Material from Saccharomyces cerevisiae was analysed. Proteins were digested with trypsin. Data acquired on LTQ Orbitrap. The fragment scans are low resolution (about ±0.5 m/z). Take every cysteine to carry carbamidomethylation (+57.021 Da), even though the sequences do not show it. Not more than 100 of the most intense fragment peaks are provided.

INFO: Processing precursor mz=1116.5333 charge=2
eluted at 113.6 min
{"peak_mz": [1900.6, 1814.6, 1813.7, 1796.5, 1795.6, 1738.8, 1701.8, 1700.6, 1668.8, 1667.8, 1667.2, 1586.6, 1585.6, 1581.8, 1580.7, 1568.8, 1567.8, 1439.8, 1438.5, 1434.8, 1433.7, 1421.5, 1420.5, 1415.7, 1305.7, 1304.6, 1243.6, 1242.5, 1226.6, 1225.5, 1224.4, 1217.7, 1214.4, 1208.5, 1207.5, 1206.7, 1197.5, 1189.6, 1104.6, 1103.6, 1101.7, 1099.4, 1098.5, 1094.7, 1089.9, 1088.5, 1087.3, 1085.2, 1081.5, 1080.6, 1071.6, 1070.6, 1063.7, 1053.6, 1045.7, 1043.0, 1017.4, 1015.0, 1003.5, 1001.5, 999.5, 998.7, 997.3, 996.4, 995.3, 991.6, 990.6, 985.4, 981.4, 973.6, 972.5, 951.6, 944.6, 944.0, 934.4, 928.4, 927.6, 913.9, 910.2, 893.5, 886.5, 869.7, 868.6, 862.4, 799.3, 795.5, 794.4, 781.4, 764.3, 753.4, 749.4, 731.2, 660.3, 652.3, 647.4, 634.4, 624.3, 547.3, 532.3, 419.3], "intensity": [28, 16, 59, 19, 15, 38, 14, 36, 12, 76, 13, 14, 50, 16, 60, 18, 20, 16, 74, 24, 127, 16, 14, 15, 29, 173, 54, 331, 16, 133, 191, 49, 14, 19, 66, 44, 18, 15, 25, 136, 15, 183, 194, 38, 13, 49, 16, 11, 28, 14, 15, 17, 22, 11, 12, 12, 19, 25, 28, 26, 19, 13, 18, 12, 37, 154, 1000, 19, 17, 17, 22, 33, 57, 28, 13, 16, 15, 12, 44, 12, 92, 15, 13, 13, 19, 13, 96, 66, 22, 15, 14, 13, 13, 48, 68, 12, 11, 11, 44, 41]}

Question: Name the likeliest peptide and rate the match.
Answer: GWSYASFESNIPVFDISQGK
How sure: near certain

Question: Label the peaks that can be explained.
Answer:
| m/z | ion |
|---|---|
| 419.3 | y4 |
| 532.3 | y5 |
| 647.4 | y6 |
| 652.3 | b6 |
| 781.4 | b7-H2O |
| 794.4 | y7 |
| 795.5 | y7+i |
| 910.2 | b8-H2O |
| 951.6 | y17(2+) |
| 972.5 | y9-H2O |
| 973.6 | y9-H2O+i |
| 990.6 | y9 |
| 991.6 | y9+i |
| 1103.6 | y10 |
| 1104.6 | y10+i |
| 1217.7 | y11 |
| 1224.4 | b11-H2O |
| 1242.5 | b11 |
| 1243.6 | b11+i |
| 1304.6 | y12 |
| 1305.7 | y12+i |
| 1433.7 | y13 |
| 1434.8 | y13+i |
| 1438.5 | b13 |
| 1567.8 | b14-H2O |
| 1580.7 | y14 |
| 1581.8 | y14+i |
| 1585.6 | b14 |
| 1586.6 | b14+i |
| 1667.8 | y15 |
| 1668.8 | y15+i |
| 1700.6 | b15 |
| 1701.8 | b15+i |
| 1738.8 | y16 |
| 1813.7 | b16 |
| 1814.6 | b16+i |

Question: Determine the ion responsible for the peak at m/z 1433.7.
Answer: The ion at m/z 1433.7 is y13, corresponding to the last 13 residues (ESNIPVFDISQGK), charge 1+.

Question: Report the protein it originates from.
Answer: S-adenosylmethionine decarboxylase proenzyme (SPE2, P21182), residues 307 to 326.